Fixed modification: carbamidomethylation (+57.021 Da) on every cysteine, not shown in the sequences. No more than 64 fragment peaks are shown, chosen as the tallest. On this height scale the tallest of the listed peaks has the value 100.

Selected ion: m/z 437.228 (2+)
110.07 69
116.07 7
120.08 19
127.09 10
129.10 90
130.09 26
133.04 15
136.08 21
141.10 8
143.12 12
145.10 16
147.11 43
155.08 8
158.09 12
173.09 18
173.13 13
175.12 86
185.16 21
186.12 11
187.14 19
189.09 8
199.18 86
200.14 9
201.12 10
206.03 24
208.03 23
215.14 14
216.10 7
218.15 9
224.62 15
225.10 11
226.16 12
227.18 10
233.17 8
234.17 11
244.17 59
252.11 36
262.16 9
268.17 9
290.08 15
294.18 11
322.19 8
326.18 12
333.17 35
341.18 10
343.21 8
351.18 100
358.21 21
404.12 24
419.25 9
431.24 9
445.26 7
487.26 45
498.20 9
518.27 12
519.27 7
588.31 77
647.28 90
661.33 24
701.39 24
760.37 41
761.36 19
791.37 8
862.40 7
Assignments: y(1) +K 147.11, y(2) +P 244.17, y(3) +N 358.21, y(4) +E 487.26, y(5) +C 647.28, y(6) +I 760.37, b(2) +II 227.18, y(1)-H2O 129.10, y(1)-NH3 130.09, y(2)-H2O 226.16, y(3)-NH3 341.18, a(2) 199.18, int(CEN) 404.12, immonium C(cam) 133.04
Ranking:
1. IICENPK | firm
Calculated monoisotopic mass: 872.4426 Da | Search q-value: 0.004 | Stretches of unproven order: none
Further peaks fit a co-eluting peptide: HNVPAGSESHFK [z=3] - b(2) 252.11, y(2) 294.18, b(3) 351.18, y(3) 431.24, y(4) 518.27, b(5) 519.27, y(7) 791.37, y(8) 862.40

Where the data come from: Recorded for this sample: organism: human gut metagenome; material: feces (ex vivo cultured gut microbiota). The proteins had been digested by trypsin. MS instrument: Orbitrap Exploris 480 | fragmentation: HCD.